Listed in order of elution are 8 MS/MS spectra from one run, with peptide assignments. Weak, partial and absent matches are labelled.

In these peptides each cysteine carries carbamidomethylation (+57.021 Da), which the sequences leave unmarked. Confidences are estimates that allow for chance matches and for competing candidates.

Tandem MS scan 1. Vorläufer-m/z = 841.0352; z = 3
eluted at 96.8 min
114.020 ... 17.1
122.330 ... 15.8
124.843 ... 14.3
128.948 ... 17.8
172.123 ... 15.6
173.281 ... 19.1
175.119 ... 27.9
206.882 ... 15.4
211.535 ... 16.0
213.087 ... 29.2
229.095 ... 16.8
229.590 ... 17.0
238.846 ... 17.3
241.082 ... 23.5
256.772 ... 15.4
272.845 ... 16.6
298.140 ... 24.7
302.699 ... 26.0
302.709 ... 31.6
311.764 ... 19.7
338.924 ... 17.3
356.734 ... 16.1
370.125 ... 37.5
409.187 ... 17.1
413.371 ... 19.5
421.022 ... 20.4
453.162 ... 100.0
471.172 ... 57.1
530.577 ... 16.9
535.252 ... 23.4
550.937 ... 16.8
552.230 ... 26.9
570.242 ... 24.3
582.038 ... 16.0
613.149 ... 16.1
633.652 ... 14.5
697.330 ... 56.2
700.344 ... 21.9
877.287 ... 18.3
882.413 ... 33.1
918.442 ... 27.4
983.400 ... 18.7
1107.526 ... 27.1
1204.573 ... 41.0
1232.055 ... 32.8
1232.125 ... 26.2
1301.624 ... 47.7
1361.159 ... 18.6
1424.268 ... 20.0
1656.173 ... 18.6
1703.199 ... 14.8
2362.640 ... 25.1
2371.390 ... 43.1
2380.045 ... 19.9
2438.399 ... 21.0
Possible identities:
1) [Acetyl]-S[Phospho]EETVPEAASPPPPQGQPYFDR: 80%
2) [Acetyl]-SEETVPEAAS[Phospho]PPPPQGQPYFDR: 5%
Species: Homo sapiens
Observed mass: 2520.084 Da
Peak assignments, assuming the first:
* 175.119 = y1+
* 241.082 = b2-H3PO4+
* 298.140 = int PEA
* 370.125 = b3-H3PO4+
* 471.172 = b4-H3PO4+
* 570.242 = b5-H3PO4+
* 697.330 = y5+
* 882.413 = y7+
* 918.442 = y17-H2O++
* 1107.526 = y9+
* 1204.573 = y10+
* 1301.624 = y11+

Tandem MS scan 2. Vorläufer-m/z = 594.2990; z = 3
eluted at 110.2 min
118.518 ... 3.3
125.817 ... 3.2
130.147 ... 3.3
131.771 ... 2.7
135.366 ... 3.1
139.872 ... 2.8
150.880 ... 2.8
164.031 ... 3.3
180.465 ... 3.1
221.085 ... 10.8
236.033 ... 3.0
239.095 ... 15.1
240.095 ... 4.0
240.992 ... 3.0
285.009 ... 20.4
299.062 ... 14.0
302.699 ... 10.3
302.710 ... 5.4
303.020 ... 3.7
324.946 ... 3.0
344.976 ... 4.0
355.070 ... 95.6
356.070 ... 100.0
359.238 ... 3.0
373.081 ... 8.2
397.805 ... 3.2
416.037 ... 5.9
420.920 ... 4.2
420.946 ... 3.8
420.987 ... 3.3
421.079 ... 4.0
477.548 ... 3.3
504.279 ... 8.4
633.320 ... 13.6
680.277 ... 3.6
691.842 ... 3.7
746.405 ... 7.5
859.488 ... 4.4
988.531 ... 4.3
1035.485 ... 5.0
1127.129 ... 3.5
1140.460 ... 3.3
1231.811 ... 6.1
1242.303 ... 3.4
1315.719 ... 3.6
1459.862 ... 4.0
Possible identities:
1) KQS[Phospho]QQLELLESELR: 90%
PTMs: phosphorylation on S3
Elemental formula: C72H126N21O29P
Precursor mass error: -0.9 ppm
Share of listed intensity explained: 11%
Backbone bonds with an ion: 6 of 13
Species: Homo sapiens
Observed mass: 1779.875 Da
Peak assignments:
* 504.279 = y4+
* 633.320 = y5+
* 680.277 = b5+
* 746.405 = y6+
* 859.488 = y7+
* 988.531 = y8+
* 1035.485 = b8+

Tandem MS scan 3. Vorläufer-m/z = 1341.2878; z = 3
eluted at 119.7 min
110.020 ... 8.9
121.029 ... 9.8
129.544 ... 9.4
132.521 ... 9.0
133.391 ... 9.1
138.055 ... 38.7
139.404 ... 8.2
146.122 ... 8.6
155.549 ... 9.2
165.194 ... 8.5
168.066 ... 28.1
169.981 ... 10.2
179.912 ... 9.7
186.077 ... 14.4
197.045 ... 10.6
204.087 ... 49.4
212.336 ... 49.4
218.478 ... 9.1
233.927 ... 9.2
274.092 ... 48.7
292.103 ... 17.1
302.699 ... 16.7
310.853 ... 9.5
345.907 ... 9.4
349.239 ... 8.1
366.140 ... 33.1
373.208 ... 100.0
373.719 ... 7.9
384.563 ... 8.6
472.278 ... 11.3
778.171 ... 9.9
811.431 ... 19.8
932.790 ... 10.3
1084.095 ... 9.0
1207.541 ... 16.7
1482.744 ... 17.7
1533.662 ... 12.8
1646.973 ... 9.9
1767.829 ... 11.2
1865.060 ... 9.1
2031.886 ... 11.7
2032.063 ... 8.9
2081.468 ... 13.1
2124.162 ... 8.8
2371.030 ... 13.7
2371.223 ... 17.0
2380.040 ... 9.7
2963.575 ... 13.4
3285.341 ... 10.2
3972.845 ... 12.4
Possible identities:
1) KQQGLEDAEQELLSDDASSVSQIQSQTQS[Phospho]PQNVPEK: 55%
Observed mass: 4020.842 Da
Peak assignments:
* 373.208 = y3+
* 472.278 = y4+
* 811.431 = y7+
* 1207.541 = y10+
* 1482.744 = b13+
* 1533.662 = y13-NH3+

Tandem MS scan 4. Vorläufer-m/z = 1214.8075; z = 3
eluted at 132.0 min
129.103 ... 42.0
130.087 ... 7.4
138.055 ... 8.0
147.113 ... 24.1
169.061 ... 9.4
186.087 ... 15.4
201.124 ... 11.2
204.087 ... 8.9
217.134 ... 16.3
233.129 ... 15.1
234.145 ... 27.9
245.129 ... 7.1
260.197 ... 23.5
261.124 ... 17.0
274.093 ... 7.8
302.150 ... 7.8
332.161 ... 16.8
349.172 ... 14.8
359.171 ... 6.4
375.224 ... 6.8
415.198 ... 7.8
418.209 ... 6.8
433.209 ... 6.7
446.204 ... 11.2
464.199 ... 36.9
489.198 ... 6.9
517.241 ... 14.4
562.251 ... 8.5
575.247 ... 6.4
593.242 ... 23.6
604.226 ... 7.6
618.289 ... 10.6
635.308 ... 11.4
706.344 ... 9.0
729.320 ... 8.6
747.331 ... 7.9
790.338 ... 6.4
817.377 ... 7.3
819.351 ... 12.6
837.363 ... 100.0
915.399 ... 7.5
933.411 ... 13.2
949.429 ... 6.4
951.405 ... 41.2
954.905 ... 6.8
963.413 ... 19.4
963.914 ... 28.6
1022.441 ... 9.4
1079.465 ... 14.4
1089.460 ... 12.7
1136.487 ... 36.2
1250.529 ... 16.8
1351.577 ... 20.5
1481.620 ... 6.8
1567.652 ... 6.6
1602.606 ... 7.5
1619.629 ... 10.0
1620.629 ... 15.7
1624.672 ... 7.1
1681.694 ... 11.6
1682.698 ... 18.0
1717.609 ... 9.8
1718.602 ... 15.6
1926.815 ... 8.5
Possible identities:
1) GQPYATEWSDDES[Phospho]GNPFGGSETNGGANPFEDDSK: 65%
2) GQPYATEWS[Phospho]DDESGNPFGGSETNGGANPFEDDSK: 30%
Species: Homo sapiens
Observed mass: 3641.401 Da
Peak assignments, assuming the first:
* 129.103 = y1-H2O+
* 130.087 = y1-NH3+
* 147.113 = y1+
* 169.061 = b2-NH3+
* 186.087 = b2+
* 217.134 = int PF-CO
* 233.129 = int PY-CO
* 234.145 = y2+
* 245.129 = int PF
* 261.124 = int PY
* 302.150 = int PFG
* 332.161 = int PYA
* 349.172 = y3+
* 359.171 = int NPF
* 418.209 = a4+
* 433.209 = int PYAT
* 446.204 = b4+
* 464.199 = y4+
* 489.198 = int PFED
* 517.241 = b5+
* 562.251 = int PYATE
* 575.247 = int PFGGSE
* 593.242 = y5+
* 604.226 = int PFEDD
* 618.289 = b6+
* 729.320 = b7-H2O+
* 747.331 = b7+
* 819.351 = y7-H2O+
* 837.363 = y7+
* 915.399 = b8-H2O+
* 933.411 = b8+
* 951.405 = y8+
* 954.905 = y19-NH3++
* 963.413 = y19++
* 963.914 = y19++ iso1
* 1022.441 = y9+
* 1079.465 = y10+
* 1136.487 = y11+
* 1250.529 = y12+
* 1351.577 = y13+
* 1567.652 = y15+
* 1619.629 = b15-H3PO4+
* 1620.629 = b15-H3PO4+ iso1
* 1624.672 = y16+
* 1681.694 = y17+
* 1682.698 = y17+ iso1
* 1717.609 = b15+
* 1718.602 = b15+ iso1

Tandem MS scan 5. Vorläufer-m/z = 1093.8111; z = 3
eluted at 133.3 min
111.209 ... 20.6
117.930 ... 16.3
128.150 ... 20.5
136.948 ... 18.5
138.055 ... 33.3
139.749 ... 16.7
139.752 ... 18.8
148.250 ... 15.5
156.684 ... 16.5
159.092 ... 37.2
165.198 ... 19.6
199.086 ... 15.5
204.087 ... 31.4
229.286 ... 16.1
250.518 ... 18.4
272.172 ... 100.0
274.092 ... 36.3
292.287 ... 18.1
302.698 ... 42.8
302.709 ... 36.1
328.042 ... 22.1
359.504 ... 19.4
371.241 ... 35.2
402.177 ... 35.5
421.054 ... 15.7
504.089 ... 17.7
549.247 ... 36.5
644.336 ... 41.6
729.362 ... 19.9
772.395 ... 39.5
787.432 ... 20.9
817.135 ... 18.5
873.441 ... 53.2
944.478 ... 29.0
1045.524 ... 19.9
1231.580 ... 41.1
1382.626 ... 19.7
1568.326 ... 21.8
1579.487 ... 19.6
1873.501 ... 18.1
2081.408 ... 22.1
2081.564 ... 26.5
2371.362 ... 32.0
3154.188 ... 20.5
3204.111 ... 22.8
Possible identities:
1) SGAWFFGSGPQQTSQDGTLS[Phospho]DTATGAGSEVPR: 45%
2) SGAWFFGS[Phospho]GPQQTSQDGTLSDTATGAGSEVPR: 15%
3) SGAWFFGSGPQQTSQDGT[Phospho]LSDTATGAGSEVPR: 15%
4) SGAWFFGSGPQQTS[Phospho]QDGTLSDTATGAGSEVPR: 10%
Species: Homo sapiens
Observed mass: 3278.411 Da
Peak assignments, assuming the first:
* 159.092 = imm(W)
* 272.172 = y2+
* 371.241 = y3+
* 402.177 = b4+
* 549.247 = b5+
* 644.336 = y6+
* 772.395 = y8+
* 873.441 = y9+
* 944.478 = y10+
* 1045.524 = y11+

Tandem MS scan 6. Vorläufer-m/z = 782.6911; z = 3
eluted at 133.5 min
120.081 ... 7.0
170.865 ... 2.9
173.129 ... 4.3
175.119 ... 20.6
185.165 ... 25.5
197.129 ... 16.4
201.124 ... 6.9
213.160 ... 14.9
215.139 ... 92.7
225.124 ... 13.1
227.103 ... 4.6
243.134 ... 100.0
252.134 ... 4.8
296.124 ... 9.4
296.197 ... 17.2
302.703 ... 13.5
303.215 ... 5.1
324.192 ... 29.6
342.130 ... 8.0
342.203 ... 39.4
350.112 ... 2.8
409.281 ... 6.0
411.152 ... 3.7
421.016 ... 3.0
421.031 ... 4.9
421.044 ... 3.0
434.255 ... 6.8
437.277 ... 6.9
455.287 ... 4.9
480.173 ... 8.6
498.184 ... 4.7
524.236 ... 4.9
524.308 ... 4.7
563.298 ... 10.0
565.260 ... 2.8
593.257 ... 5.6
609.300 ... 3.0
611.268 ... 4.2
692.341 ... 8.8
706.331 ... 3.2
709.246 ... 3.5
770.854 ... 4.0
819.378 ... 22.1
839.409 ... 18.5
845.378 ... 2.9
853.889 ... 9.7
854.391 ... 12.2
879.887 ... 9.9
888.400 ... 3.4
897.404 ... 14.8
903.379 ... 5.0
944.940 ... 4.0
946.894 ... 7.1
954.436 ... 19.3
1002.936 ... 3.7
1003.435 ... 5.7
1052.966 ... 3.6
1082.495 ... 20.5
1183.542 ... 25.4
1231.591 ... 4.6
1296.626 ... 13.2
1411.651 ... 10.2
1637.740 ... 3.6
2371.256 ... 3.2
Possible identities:
1) ELVLSS[Phospho]PEDLTQDFEEMKR: 98%
PTMs: phosphorylation on S6
Elemental formula: C97H157N24O39PS
Precursor mass error: +0.7 ppm
Share of listed intensity explained: 78%
Backbone bonds with an ion: 16 of 18
Species: Homo sapiens
Observed mass: 2345.051 Da
Peak assignments:
* 120.081 = imm(F)
* 173.129 = int LS-CO
* 175.119 = y1+
* 185.165 = int LV-CO
* 201.124 = int LS
* 213.160 = int LV
* 215.139 = a2+
* 225.124 = b2-H2O+
* 227.103 = int PE
* 243.134 = b2+
* 303.215 = y2+
* 324.192 = b3-H2O+
* 342.130 = int PED
* 342.203 = b3+
* 434.255 = y3+
* 437.277 = b4-H2O+
* 455.287 = b4+
* 524.308 = b5-H2O+
* 563.298 = y4+
* 692.341 = y5+
* 706.331 = y11++
* 770.854 = y12++
* 819.378 = y13++
* 839.409 = y6+
* 853.889 = y14-H3PO4++
* 854.391 = y14-H3PO4++ iso1
* 897.404 = y15-H3PO4++
* 954.436 = y7+
* 1002.936 = y16++
* 1003.435 = y16++ iso1
* 1082.495 = y8+
* 1183.542 = y9+
* 1296.626 = y10+
* 1411.651 = y11+
* 1637.740 = y13+

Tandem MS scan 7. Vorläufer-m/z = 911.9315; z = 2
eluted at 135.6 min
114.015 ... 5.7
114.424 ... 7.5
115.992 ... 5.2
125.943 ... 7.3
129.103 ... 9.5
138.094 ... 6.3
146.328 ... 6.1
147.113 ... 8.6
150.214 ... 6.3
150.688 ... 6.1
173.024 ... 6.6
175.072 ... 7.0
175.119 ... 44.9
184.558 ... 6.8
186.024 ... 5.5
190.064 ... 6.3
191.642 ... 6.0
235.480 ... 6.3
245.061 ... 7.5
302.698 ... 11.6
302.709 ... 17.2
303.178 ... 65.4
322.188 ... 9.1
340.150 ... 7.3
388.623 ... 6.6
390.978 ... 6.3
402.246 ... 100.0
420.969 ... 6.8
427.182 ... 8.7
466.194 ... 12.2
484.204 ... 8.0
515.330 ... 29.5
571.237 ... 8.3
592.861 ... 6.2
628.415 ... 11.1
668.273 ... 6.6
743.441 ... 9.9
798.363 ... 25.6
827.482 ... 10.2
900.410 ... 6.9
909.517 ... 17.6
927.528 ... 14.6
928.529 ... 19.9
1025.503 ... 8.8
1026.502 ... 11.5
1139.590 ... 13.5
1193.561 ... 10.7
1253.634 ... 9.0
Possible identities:
1) [Gln->pyro-Glu]-QIDSGSNLTT[Phospho]DLIVQR: 55%
2) [Gln->pyro-Glu]-QIDSGSNLT[Phospho]TDLIVQR: 45%
Species: Homo sapiens
Observed mass: 1821.848 Da
Peak assignments, assuming the first:
* 175.119 = y1+
* 303.178 = y2+
* 340.150 = b3+
* 402.246 = y3+
* 427.182 = b4+
* 466.194 = b5-H2O+
* 484.204 = b5+
* 515.330 = y4+
* 571.237 = b6+
* 628.415 = y5+
* 743.441 = y6+
* 798.363 = b8+
* 927.528 = y8-H3PO4+
* 1025.503 = y8+

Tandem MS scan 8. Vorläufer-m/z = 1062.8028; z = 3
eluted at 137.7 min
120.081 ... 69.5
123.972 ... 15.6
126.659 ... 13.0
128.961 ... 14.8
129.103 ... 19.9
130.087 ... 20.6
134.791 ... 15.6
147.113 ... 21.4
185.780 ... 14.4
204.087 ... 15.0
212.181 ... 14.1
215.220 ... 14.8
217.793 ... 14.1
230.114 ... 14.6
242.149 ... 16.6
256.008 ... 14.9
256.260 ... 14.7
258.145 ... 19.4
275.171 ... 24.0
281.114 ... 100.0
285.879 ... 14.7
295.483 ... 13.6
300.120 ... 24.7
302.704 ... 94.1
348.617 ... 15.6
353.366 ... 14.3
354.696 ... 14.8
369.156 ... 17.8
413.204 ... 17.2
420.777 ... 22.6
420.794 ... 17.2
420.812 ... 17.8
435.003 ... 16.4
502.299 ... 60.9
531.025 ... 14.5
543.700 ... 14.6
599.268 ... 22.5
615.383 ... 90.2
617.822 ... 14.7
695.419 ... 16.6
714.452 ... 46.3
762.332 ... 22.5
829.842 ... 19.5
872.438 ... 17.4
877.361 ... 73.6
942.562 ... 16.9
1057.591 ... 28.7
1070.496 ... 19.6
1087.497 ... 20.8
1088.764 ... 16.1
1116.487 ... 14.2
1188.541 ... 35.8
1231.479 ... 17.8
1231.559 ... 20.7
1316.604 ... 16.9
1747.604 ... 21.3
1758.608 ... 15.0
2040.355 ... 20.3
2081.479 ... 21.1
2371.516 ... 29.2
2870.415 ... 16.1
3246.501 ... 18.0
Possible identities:
1) SPDLGEYDPLTQADSDES[Phospho]EDDLVLNLQK: 65%
2) SPDLGEYDPLTQADS[Phospho]DESEDDLVLNLQK: 30%
Species: Homo sapiens
Observed mass: 3185.387 Da
Peak assignments, assuming the first:
* 129.103 = y1-H2O+
* 130.087 = y1-NH3+
* 147.113 = y1+
* 258.145 = y2-NH3+
* 275.171 = y2+
* 300.120 = b3+
* 413.204 = b4+
* 502.299 = y4+
* 599.268 = b6+
* 615.383 = y5+
* 714.452 = y6+
* 762.332 = b7+
* 877.361 = b8+
* 942.562 = y8+
* 1057.591 = y9+
* 1087.497 = b10+
* 1188.541 = b11+
* 1316.604 = b12+

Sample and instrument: The sample was sourced from Homo sapiens. Sample conditions: material: brain tissue, CA1 field of hippocampus; clinical group: Alzheimer's disease (Braak stage III-IV); extract: Fe(III)-IMAC phosphopeptide enrichment. The digestion used trypsin. Spectra were acquired by HCD fragmentation; the instrument was Q Exactive HF.